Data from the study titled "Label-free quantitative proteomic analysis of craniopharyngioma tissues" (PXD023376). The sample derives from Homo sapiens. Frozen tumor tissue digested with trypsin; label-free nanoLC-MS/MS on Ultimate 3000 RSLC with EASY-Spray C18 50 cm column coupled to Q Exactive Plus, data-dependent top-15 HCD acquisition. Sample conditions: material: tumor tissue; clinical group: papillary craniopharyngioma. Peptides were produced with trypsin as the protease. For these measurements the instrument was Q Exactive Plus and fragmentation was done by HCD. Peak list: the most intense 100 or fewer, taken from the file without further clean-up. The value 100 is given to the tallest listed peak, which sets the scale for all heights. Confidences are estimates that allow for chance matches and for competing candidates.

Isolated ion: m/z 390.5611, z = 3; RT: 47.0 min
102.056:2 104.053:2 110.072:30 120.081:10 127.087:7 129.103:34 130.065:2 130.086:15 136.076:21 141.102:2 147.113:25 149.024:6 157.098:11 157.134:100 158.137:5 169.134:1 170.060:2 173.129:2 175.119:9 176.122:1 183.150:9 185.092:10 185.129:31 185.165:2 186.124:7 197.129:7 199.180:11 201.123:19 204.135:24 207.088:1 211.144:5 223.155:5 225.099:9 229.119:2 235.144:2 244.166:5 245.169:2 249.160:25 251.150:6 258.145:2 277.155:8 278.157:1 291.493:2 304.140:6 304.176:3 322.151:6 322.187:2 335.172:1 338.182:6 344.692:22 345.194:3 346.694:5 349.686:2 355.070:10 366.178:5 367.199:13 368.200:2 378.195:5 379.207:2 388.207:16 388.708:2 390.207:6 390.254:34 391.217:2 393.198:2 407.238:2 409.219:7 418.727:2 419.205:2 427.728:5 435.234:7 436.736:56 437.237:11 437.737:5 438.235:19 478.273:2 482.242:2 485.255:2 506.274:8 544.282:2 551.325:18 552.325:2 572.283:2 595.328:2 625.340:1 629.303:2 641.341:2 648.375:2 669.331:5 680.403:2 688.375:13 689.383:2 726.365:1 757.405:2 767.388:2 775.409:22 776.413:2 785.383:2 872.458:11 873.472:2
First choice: AIIPSHLAYGK
Assignment confidence: 99%
Elemental formula: C55H88N14O14 | Theoretical neutral mass: 1168.6604 Da | Precursor error: +0.9 ppm | Matched intensity: 72% | From protein: Peptidyl-prolyl cis-trans isomerase FKBP11 (FKBP11, Q9NYL4) | Protein positions: 111-121 | Protein's organism: Homo sapiens | Measured neutral mass: 1168.661 Da | Order taken from the database: A1-I2
Ions assigned: 147.113 y1, 204.135 y2, 367.199 y3, 438.235 y4, 551.325 y5, 688.375 y6, 344.692 y6++, 775.409 y7, 388.207 y7++, 872.458 y8, 436.736 y8++, 291.493 y8+++, 185.129 b2, 129.103 y1-H2O, 130.086 y1-NH3, 186.124 y2-H2O, 757.405 y7-H2O, 379.207 y7-H2O++, 427.728 y8-H2O++, 157.134 a2, 157.098 int. PS-CO, 183.150 int. IP-CO, 185.092 int. PS, 207.088 int. SH-H2O, 211.144 int. IP, 223.155 int. HL-CO, 225.099 int. SH, 251.150 int. HL, 304.140 int. PSH-H2O, 322.151 int. PSH, 322.187 int. HLA, 338.182 int. SHL, 409.219 int. SHLA, 435.234 int. IPSH, 485.255 int. HLAY, 506.274 int. PSHLA, 669.331 int. PSHLAY, 110.072 Imm-H, 136.076 Imm-Y, 158.137 a2 iso1, 345.194 y6++ iso1, 368.200 y3 iso1, 388.708 y7++ iso1, 437.237 y8++ iso1, 437.737 y8++ iso2, 552.325 y5 iso1, 689.383 y6 iso1, 776.413 y7 iso1